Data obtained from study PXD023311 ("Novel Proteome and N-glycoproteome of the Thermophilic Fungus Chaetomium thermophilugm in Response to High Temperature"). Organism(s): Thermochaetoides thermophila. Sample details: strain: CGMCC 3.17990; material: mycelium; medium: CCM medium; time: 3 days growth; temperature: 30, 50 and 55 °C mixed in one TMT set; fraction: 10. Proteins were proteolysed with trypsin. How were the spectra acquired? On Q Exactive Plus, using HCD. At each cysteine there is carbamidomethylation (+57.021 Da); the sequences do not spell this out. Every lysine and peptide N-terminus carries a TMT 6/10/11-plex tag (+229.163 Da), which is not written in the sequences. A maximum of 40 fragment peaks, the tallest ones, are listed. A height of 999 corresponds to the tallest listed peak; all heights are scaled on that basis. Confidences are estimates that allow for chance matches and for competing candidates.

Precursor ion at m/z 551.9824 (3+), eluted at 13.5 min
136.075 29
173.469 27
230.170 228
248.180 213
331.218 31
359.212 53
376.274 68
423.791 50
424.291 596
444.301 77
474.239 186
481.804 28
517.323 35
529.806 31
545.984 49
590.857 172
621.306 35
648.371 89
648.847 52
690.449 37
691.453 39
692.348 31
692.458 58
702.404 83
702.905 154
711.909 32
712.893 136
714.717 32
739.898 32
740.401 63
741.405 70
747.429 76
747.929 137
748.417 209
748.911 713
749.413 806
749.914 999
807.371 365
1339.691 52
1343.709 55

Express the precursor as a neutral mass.
Evaluating 3 × (m/z − 1.00728) gives 1652.925 Da.

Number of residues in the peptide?
A total of 9 residues.

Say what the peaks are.
230.170 cleaved tag, 331.218 a1, 359.212 b1, 376.274 y1, 424.291 y4++, 474.239 b2, 481.804 y5++, 517.323 y6++, 545.984 p-H2O+++, 590.857 y7++, 621.306 b3, 648.371 y8++, 692.348 b4, 807.371 b5

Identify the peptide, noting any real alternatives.
EDFADGGKK, 99%